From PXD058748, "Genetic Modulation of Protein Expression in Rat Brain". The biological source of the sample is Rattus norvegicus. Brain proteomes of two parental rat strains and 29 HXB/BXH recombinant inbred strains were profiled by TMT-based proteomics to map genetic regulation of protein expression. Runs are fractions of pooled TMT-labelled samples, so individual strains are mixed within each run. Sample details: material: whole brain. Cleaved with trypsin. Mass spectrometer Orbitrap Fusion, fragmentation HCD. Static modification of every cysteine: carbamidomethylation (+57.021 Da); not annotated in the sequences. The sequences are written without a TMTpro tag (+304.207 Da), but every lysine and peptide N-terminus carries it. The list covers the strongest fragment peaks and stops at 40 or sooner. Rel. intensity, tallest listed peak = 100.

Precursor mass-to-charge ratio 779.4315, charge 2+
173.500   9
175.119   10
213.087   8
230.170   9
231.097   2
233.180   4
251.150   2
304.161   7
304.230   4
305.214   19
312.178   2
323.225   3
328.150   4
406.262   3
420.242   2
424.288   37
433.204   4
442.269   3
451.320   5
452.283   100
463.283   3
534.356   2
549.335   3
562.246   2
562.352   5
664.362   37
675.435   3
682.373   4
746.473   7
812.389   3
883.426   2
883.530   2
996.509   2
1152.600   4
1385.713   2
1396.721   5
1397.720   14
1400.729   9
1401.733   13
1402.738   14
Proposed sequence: TGVLAHLEEER (very strong)
Mods: only the fixed ones; Neutral mass: 1556.848 Da; Residues whose order the peaks leave open: none
Labelled peaks:
y1	175.119
y2	304.161
cleaved tag	305.214
b1	406.262
y3	433.204
b6 2+	442.269
b2	463.283
a3	534.356
y4	562.246
b3	562.352
b4	675.435
b5	746.473
y6	812.389
y7	883.426
b6	883.530
y8	996.509
y10	1152.600